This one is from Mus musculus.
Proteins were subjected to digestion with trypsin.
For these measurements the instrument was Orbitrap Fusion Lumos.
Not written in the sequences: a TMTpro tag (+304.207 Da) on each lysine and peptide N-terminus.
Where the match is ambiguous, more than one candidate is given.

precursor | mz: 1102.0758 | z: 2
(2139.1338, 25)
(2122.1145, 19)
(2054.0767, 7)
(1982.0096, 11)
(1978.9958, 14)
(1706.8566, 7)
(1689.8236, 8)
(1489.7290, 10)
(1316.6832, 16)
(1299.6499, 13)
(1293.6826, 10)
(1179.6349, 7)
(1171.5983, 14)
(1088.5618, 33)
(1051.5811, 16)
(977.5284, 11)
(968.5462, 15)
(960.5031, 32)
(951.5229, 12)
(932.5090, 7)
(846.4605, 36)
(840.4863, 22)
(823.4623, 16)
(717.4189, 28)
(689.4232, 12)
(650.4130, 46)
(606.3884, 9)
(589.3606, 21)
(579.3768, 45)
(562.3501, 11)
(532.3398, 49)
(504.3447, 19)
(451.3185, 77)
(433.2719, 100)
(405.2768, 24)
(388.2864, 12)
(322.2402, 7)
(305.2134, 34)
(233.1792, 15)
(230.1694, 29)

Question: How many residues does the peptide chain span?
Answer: 13 residues in total.

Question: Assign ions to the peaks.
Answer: 305.2134: tag ion | 405.2768: a1 | 433.2719: b1 | 451.3185: y1 | 504.3447: a2 | 532.3398: b2 | 562.3501: y2-NH3 | 579.3768: y2 | 589.3606: b3 | 650.4130: y3 | 689.4232: a4 | 717.4189: b4 | 823.4623: y4-NH3 | 840.4863: y4 | 846.4605: b5 | 932.5090: a6 | 951.5229: y5-NH3 | 960.5031: b6 | 968.5462: y5 | 1051.5811: y6-CH4SO | 1088.5618: b7 | 1171.5983: b8-CH4SO | 1179.6349: y7-CH4SO | 1293.6826: y8-CH4SO | 1299.6499: b9-CH4SO | 1489.7290: b10-CH4SO

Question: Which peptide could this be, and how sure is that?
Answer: QVGQENQM[+15.9949]QW[+3.9949]AQK
Reliability: 0.90

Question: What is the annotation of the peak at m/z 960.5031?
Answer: The peak at m/z 960.5031 is b6: the first 6 residues (QVGQEN), charge 1+.

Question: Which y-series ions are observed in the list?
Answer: y1, y2, y3, y4 and y5.